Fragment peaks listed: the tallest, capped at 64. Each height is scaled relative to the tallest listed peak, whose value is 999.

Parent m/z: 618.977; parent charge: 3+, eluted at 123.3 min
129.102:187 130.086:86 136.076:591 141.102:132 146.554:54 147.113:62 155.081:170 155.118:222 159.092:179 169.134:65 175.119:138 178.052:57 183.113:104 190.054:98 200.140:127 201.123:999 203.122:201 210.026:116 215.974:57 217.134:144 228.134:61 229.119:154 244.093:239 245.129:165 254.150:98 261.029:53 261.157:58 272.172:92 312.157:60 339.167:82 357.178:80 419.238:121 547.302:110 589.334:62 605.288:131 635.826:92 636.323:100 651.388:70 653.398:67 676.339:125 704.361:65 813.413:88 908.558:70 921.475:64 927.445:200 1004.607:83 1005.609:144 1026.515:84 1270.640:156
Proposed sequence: DLQDLPFVNHEQFPR
Match probability: 0.99
Theoretical neutral mass: 1853.9060 Da
Matched intensity: 39%
Bonds covered: 11 of 14
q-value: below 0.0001
Observed mass: 1853.909 Da
Matched peaks:
201.123  a2
927.445  y7
1270.640  y10
229.119  b2
175.119  y1
676.339  y5
419.238  y3
547.302  y4
636.323  y10²⁺ 13C
635.826  y10²⁺
272.172  y2
813.413  y6
1026.515  y8
339.167  b3-H2O
357.178  b3

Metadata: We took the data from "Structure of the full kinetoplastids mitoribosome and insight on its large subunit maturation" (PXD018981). Organisms in this study: Leishmania tarentolae and Trypanosoma cruzi cruzi. Protein digestion was performed with trypsin. Tandem mass spectra were obtained on Q Exactive by means of HCD fragmentation.